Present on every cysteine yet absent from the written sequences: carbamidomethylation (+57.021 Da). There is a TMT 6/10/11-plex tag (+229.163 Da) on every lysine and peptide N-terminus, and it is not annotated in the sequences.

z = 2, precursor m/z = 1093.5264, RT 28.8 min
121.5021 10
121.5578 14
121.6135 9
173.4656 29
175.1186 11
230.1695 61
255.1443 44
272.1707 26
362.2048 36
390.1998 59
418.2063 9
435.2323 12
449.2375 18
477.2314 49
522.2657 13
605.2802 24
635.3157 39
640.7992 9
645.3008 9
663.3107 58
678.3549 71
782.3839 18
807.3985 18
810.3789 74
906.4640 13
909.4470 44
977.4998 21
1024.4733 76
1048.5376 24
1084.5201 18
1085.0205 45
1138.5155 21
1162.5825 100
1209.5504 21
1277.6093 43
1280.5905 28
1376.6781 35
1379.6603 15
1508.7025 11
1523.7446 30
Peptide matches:
1. CSWFVDNAAVEGVSYPR - 99%
Formula: C95[13C]4H145N24[15N]O29S; Precursor mass error: -3.8 ppm; Intensity explained: 92%; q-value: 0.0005; Protein: 6-phosphogluconolactonase (CTHT_0025400, G0S5Y8); Location: 240-256; Protein's organism: Chaetomium thermophilum; Measured neutral mass: 2185.038 Da
Annotated peaks:
121.5021 10 ?
121.5578 14 ?
121.6135 9 ?
173.4656 29 ?
175.1186 11 y1
230.1695 61 tag ion
255.1443 44 y2-NH3
272.1707 26 y2
362.2048 36 a1
390.1998 59 b1
418.2063 9 y3-NH3
435.2323 12 y3
449.2375 18 a2
477.2314 49 b2
522.2657 13 y4
605.2802 24 ?
635.3157 39 a3
640.7992 9 ?
645.3008 9 b3-H2O
663.3107 58 b3
678.3549 71 y6
782.3839 18 a4
807.3985 18 y7
810.3789 74 b4
906.4640 13 y8
909.4470 44 b5
977.4998 21 y9
1024.4733 76 b6
1048.5376 24 y10
1084.5201 18 prec-H2O++
1085.0205 45 prec-NH3++
1138.5155 21 b7
1162.5825 100 y11
1209.5504 21 b8
1277.6093 43 y12
1280.5905 28 b9
1376.6781 35 y13
1379.6603 15 b10
1508.7025 11 b11
1523.7446 30 y14

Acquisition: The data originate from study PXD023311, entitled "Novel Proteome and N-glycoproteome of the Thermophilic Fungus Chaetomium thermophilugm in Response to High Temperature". This one is from Thermochaetoides thermophila. Sample details: strain: CGMCC 3.17990; material: mycelium; medium: CCM medium; time: 3 days growth; temperature: 30, 50 and 55 °C mixed in one TMT set; fraction: 5. Protease used: trypsin. Instrument used: Q Exactive Plus. Fragmentation used: HCD.